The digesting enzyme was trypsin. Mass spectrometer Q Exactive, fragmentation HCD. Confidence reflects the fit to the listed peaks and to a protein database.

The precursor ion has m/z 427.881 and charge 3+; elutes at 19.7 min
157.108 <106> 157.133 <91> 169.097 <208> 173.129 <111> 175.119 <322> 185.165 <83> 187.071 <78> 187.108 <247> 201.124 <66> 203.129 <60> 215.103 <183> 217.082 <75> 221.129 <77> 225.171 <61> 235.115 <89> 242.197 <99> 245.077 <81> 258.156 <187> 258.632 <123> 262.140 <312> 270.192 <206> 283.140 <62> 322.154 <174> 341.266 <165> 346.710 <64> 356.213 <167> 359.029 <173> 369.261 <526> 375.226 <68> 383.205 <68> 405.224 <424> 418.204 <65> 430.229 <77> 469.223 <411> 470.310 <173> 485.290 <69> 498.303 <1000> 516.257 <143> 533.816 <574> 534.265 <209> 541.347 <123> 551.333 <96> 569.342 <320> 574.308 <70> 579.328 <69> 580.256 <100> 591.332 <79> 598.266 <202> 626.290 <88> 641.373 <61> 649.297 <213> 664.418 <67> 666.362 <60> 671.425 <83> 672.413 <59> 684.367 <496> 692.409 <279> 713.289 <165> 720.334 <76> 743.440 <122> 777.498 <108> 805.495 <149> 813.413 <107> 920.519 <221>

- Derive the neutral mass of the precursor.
  Take the m/z, subtract 1.00728, multiply what remains by 3, and you get 1280.621 Da.

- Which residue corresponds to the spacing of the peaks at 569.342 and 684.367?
  Between the peaks lies a gap of 115.025, matching aspartate (D), for which the residue mass is 115.027.

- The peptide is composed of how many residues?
  10 residues.

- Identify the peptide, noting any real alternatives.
  RIVEADEFM[+15.9949]R [secure, 99%]

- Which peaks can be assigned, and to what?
  y1-H2O 157.108, y1 175.119, internal AD 187.071, internal DE-CO 217.082, y3 2+ 235.115, a2 242.197, internal DE 245.077, y2-CH4SO 258.156, b2 270.192, y2 322.154, a3 341.266, b3 369.261, y3-CH4SO 405.224, y3 469.223, a4 470.310, b4 498.303, y4-CH4SO 534.265, a5 541.347, b5-H2O 551.333, b5 569.342, y4-H2O 580.256, y4 598.266, y5-CH4SO 649.297, b6-H2O 666.362, b6 684.367, y5 713.289, y6-CH4SO 720.334, b7 813.413

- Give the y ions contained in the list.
  y1, y2, y3, y4 and y5.

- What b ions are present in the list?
  b2, b3, b4, b5, b6 and b7.